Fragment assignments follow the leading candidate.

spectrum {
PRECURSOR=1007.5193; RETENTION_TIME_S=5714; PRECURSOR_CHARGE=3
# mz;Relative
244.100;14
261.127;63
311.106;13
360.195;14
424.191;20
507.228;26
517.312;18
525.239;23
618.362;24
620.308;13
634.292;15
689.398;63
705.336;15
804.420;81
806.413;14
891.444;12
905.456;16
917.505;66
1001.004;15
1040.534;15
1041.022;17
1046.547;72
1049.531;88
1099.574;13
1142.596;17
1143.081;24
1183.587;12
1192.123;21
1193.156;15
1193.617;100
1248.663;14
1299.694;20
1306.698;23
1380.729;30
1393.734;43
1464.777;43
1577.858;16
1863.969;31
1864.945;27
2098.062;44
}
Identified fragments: y4 517.312 | y5 618.362 | y6 689.398 | y7 804.420 | y8 917.505 | y9 1046.547 | y10 1193.617 | y11 1306.698 | y12 1393.734 | y13 1464.777 | y14 1577.858 | y17 1863.969 | y18(2+) 1001.004 | y19 2098.062 | y19(2+) 1049.531 | y21(2+) 1142.596 | y22(2+) 1192.123 | y23(2+) 1248.663 | y25(2+) 1380.729 | b2 261.127 | b3 424.191 | b4 525.239 | y19-H2O(2+) 1040.534 | y19-NH3(2+) 1041.022 | b3-CH4SO 360.195 | b4-H2O 507.228 | b5-H2O 620.308 | b7-H2O 806.413 | b17-H2O(2+) 905.456 | int. M(ox)Y 311.106 | int. PHGNDI 634.292
Sequences that fit:
- IM(ox)YTLVSVPHGNDIASLFELDATTLQR: 99%
Mods: oxidation on M2; Formula: C134H214N34O43S; Mass error: +1.2 ppm; Explained intensity: 87%; Protein's organism: Homo sapiens; Measured neutral mass: 3019.536 Da; Stretches of unproven order: I1-M2, S7-V8, G11-D13, T24-R27

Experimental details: The specimen is from Homo sapiens. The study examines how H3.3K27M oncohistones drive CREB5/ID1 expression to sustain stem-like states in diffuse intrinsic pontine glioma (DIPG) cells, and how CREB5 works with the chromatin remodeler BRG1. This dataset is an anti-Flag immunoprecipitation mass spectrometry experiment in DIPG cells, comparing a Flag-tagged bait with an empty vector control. Protease used: trypsin. Measured on Q Exactive HF (HCD).